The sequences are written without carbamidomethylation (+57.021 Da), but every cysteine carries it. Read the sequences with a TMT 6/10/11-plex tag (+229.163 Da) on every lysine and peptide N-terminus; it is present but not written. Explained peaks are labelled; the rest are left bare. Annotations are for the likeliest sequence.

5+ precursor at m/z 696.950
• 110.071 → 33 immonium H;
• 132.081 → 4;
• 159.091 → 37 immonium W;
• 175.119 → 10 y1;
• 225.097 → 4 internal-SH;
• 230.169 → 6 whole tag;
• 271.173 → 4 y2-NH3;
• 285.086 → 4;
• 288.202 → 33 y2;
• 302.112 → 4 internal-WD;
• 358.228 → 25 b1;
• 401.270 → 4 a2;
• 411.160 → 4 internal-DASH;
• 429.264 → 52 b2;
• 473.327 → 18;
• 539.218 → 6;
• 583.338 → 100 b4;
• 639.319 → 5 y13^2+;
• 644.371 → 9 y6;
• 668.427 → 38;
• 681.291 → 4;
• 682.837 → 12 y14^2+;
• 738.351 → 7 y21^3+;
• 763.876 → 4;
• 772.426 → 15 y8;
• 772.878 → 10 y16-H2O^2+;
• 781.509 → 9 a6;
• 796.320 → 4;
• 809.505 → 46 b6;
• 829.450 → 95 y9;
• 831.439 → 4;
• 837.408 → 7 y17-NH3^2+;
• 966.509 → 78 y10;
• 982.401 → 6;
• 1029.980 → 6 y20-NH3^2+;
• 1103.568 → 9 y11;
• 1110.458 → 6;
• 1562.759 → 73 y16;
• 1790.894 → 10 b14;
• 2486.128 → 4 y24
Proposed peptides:
1) QAPGLLWDASHQQEQPTSSSHHGGAGAVEIR [0.99]
PTMs: only the fixed ones
Molecular formula: C146[13C]4H231N46[15N]O49
Bonds covered: 17 of 30
Precursor neutral mass: 3479.714 Da
Residues whose order the peaks leave open: P3-G4, D8-S10, H11-E14, P16-T17, G24-A25, G26-E29

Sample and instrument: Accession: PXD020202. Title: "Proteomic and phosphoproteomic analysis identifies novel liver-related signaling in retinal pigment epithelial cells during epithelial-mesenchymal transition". Derived from Homo sapiens. Sample details: strain: hiPSC-derived retinal pigment epithelium (from IMR-90 fibroblast iPSCs); material: cells. Cleaved with trypsin. Spectra from Q Exactive. The software merged each recognised isotope cluster into one peak at charge 1.